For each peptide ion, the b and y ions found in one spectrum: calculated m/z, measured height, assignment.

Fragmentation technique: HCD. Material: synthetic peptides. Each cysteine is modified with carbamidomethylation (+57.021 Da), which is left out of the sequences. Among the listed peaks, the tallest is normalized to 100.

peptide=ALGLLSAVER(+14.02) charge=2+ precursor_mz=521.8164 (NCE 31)
1) 185.128:28.0 b_2
2) 189.135:10.0 y_1
3) 242.150:56.0 b_3
4) 318.177:3.0 y_2
5) 344.703:2.0 y_6++
6) 355.234:23.0 b_4
7) 417.246:10.0 y_3
8) 468.318:3.0 b_5
9) 488.283:20.0 y_4
10) 575.315:100.0 y_5
11) 688.399:96.0 y_6
12) 801.483:9.0 y_7
13) 858.504:86.0 y_8

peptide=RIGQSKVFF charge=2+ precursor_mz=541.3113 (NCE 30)
1) 166.086:22.0 y_1
2) 270.192:3.0 b_2
3) 313.155:100.0 y_2
4) 335.703:13.0 b_6++
5) 385.238:86.0 b_7++
6) 412.223:3.0 y_3
7) 455.272:15.0 b_4
8) 458.772:96.0 b_8++
9) 540.318:2.0 y_4
10) 542.305:27.0 b_5
11) 670.399:61.0 b_6
12) 769.468:92.0 b_7
13) 916.536:4.0 b_8

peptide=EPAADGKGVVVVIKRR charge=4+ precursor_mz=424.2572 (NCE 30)
1) 175.119:14.0 y_1
2) 230.161:1.0 y_3++
3) 286.703:3.0 y_4++
4) 336.237:10.0 y_5++
5) 385.268:5.0 y_10+++
6) 385.772:24.0 y_6++
7) 404.275:46.0 y_11+++
8) 435.306:40.0 y_7++
9) 442.617:63.0 y_12+++
10) 459.315:3.0 y_3
11) 466.296:65.0 y_13+++
12) 484.840:7.0 y_8++
13) 489.975:100.0 y_14+++
14) 513.351:99.0 y_9++
15) 522.326:6.0 y_15+++
16) 572.399:3.0 y_4
17) 577.398:7.0 y_10++
18) 605.909:33.0 y_11++
19) 663.422:36.0 y_12++
20) 671.468:2.0 y_5
21) 698.941:5.0 y_13++
22) 734.460:1.0 y_14++

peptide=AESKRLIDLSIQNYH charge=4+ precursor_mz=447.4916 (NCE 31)
1) 156.077:100.0 y_1
2) 201.087:22.0 b_2
3) 281.124:4.0 y_4++
4) 288.119:2.0 b_3
5) 319.140:25.0 y_2
6) 337.666:3.0 y_5++
7) 343.203:2.0 b_6++
8) 371.880:5.0 b_10+++
9) 399.745:6.0 b_7++
10) 433.183:29.0 y_3
11) 457.259:39.0 b_8++
12) 513.801:18.0 b_9++
13) 557.317:31.0 b_10++
14) 561.242:22.0 y_4
15) 572.315:1.0 b_5
16) 613.859:3.0 b_11++
17) 674.326:4.0 y_5
18) 685.399:3.0 b_6
19) 798.483:5.0 b_7
20) 1026.594:2.0 b_9
21) 1113.626:4.0 b_10

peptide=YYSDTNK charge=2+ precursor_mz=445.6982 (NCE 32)
1) 147.113:9.0 y_1
2) 261.156:20.0 y_2
3) 327.134:6.0 b_2
4) 362.203:27.0 y_3
5) 477.230:11.0 y_4
6) 564.262:100.0 y_5
7) 727.326:50.0 y_6

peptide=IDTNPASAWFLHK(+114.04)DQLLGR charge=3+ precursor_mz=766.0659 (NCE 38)
1) 175.119:23.0 y_1
2) 229.118:64.0 b_2
3) 232.140:16.0 y_2
4) 330.166:15.0 b_3
5) 345.224:11.0 y_3
6) 351.201:11.0 y_6++
7) 444.209:4.0 b_4
8) 458.309:16.0 y_4
9) 540.799:29.0 y_8++
10) 586.367:59.0 y_5
11) 597.341:15.0 y_9++
12) 670.875:17.0 y_10++
13) 701.394:42.0 y_6
14) 763.915:24.0 y_11++
15) 799.434:11.0 y_12++
16) 842.950:27.0 y_13++
17) 878.468:23.0 y_14++
18) 926.995:36.0 y_15++
19) 943.532:71.0 y_7
20) 1034.540:6.0 y_17++
21) 1080.591:100.0 y_8
22) 1193.675:59.0 y_9
23) 1340.743:55.0 y_10
24) 1526.823:27.0 y_11
25) 1597.860:7.0 y_12
26) 1684.892:8.0 y_13
27) 1755.929:5.0 y_14

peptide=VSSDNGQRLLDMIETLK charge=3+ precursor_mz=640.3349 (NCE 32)
1) 147.113:10.0 y_1
2) 187.108:22.0 b_2
3) 260.197:7.0 y_2
4) 361.245:11.0 y_3
5) 389.167:1.0 b_4
6) 422.699:1.0 b_8++
7) 490.287:7.0 y_4
8) 603.371:4.0 y_5
9) 616.358:2.0 y_10++
10) 680.387:2.0 y_11++
11) 708.898:11.0 y_12++
12) 734.412:13.0 y_6
13) 765.919:24.0 y_13++
14) 823.433:14.0 y_14++
15) 844.391:1.0 b_8
16) 849.439:13.0 y_7
17) 866.949:78.0 y_15++
18) 910.465:100.0 y_16++
19) 957.475:1.0 b_9
20) 962.523:3.0 y_8